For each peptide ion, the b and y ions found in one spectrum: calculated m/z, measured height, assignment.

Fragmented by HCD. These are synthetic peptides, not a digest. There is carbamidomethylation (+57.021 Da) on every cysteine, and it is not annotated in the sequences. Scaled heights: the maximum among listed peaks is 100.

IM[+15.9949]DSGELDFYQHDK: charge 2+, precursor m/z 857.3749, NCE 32
147.11 (14) (y1) | 261.13 (55) (b2) | 262.14 (34) (y2) | 376.15 (37) (b3) | 399.20 (100) (y3) |
463.19 (13) (b4) | 520.21 (4) (b5) | 527.26 (36) (y4) | 626.29 (3) (y10++) | 649.25 (16) (b6) |
669.80 (15) (y11++) | 690.32 (53) (y5) | 727.32 (7) (y12++) | 762.33 (5) (b7) | 800.83 (19) (y13++) |
837.39 (78) (y6) | 877.36 (4) (b8) | 952.42 (75) (y7) | 1065.50 (63) (y8) | 1194.54 (19) (y9) |
1251.56 (55) (y10) | 1338.60 (48) (y11) | 1453.62 (86) (y12) | 1600.66 (3) (y13)

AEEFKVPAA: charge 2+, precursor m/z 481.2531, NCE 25
161.09 (7) (y2) | 201.09 (100) (b2) | 258.14 (52) (y3) | 330.13 (18) (b3) | 357.21 (10) (y4) |
381.21 (2) (y7++) | 401.21 (15) (b7++) | 436.73 (10) (b8++) | 445.73 (4) (y8++) | 477.20 (5) (b4) |
485.31 (16) (y5) | 605.29 (7) (b5) | 632.38 (36) (y6) | 704.36 (40) (b6) | 761.42 (79) (y7) |
801.41 (4) (b7) | 872.45 (20) (b8) | 890.46 (3) (y8)

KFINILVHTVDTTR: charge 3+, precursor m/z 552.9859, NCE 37
175.12 (19) (y1) | 276.17 (14) (y2) | 276.17 (14) (b2) | 346.68 (1) (y6++) | 377.21 (62) (y3) |
389.25 (7) (b3) | 415.21 (31) (y7++) | 464.75 (5) (y8++) | 483.30 (3) (b8++) | 492.24 (24) (y4) |
503.30 (6) (b4) | 521.29 (6) (y9++) | 577.83 (4) (y10++) | 591.31 (40) (y5) | 616.38 (22) (b5) |
634.85 (6) (y11++) | 691.39 (9) (y12++) | 691.40 (9) (b12++) | 692.36 (100) (y6) | 729.47 (9) (b6) |
764.93 (4) (y13++) | 828.53 (11) (b7) | 829.42 (93) (y7) | 928.48 (57) (y8) | 1041.57 (37) (y9) |
1154.65 (8) (y10) | 1268.70 (9) (y11)

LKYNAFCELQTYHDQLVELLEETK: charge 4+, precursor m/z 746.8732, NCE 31
147.11 (18) (y1) | 242.19 (21) (b2) | 248.16 (34) (y2) | 310.17 (12) (y5++) | 377.20 (29) (y3) |
405.25 (7) (b3) | 506.25 (68) (y4) | 513.74 (15) (b8++) | 619.33 (81) (y5) | 637.96 (8) (b15+++) |
727.38 (11) (y12++) | 732.41 (59) (y6) | 737.40 (18) (b6) | 808.91 (13) (y13++) | 859.44 (25) (y14++) |
861.46 (100) (y7) | 892.41 (14) (b14++) | 897.43 (10) (b7) | 923.47 (21) (y15++) | 956.44 (71) (b15++) |
960.52 (28) (y8) | 980.01 (19) (y16++) | 1012.98 (59) (b16++) | 1026.47 (21) (b8) | 1044.53 (20) (y17++) |
1127.04 (19) (b18++)

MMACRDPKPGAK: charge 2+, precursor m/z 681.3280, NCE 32
147.11 (4) (y1) | 218.15 (6) (y2) | 263.09 (5) (b2) | 275.17 (5) (y3) | 372.22 (80) (y4) |
500.32 (4) (y5) | 550.29 (3) (y10++) | 597.37 (64) (y6) | 608.28 (5) (b11++) | 765.28 (100) (b6) |
990.43 (35) (b8)

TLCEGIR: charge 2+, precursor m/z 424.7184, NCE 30
175.12 (10) (y1) | 215.14 (11) (b2) | 288.20 (1) (y2) | 317.65 (10) (y5++) | 345.22 (15) (y3) |
374.19 (4) (y6++) | 375.17 (2) (b3) | 474.27 (19) (y4) | 634.30 (100) (y5) | 747.38 (7) (y6)